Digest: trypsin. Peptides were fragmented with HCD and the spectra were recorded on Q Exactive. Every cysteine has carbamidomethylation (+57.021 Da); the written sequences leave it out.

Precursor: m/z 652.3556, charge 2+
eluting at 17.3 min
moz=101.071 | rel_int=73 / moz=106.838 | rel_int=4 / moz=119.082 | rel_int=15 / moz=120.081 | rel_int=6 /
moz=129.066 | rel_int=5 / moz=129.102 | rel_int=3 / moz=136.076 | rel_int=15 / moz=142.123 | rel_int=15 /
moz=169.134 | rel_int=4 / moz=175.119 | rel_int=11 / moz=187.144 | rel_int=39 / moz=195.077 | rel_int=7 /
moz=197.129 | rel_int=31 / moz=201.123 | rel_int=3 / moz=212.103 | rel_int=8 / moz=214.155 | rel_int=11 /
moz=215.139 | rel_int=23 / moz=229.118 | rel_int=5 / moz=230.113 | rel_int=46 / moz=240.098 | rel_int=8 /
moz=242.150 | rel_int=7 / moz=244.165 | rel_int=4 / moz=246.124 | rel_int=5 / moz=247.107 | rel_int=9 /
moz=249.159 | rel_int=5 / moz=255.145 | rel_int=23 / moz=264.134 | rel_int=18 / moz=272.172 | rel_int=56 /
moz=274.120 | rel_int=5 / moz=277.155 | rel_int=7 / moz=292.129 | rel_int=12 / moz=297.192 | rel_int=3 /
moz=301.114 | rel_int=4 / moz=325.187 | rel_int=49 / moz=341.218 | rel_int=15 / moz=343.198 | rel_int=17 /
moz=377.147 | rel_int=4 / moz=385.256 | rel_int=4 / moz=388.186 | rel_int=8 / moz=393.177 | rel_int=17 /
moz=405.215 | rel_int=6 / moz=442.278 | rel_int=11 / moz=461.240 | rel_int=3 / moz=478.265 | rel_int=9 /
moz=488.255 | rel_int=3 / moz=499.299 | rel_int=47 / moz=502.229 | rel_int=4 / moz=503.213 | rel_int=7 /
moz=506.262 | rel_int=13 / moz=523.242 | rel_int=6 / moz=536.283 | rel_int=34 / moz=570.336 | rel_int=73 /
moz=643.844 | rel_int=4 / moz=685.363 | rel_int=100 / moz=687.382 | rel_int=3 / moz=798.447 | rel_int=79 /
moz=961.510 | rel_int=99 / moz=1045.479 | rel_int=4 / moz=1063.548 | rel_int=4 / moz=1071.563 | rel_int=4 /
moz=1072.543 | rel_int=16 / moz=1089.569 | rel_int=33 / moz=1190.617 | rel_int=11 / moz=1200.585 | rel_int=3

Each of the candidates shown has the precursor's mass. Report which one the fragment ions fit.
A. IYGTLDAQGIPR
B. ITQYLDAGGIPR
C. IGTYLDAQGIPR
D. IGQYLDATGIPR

Candidate B, ITQYLDAGGIPR. Matching the b and y ions to the spectrum gives 7 for A, 14 for B, 6 for C and 5 for D.

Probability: 99%
Peak identities: {"685.363": "y7", "961.510": "y9", "798.447": "y8", "101.071": "immonium Q", "570.336": "y6", "272.172": "y2", "325.187": "b3-H2O", "499.299": "y5", "230.113": "internal TQ", "187.144": "a2", "536.283": "y10-H2O^2+", "1089.569": "y10", "197.129": "b2-H2O", "215.139": "b2", "255.145": "y2-NH3", "264.134": "internal QY-CO", "393.177": "internal TQY", "343.198": "b3", "1072.543": "y10-NH3", "136.076": "immonium Y", "506.262": "b4", "292.129": "internal QY", "442.278": "y4", "1190.617": "y11", "175.119": "y1", "478.265": "a4", "212.103": "internal TQ-H2O", "277.155": "y6-NH3^2+", "405.215": "internal QYL", "129.066": "internal AG", "229.118": "internal LD", "1071.563": "y10-H2O", "385.256": "y3", "643.844": "p-NH3^2+", "301.114": "internal DAGG", "488.255": "b4-H2O", "201.123": "internal LD-CO"}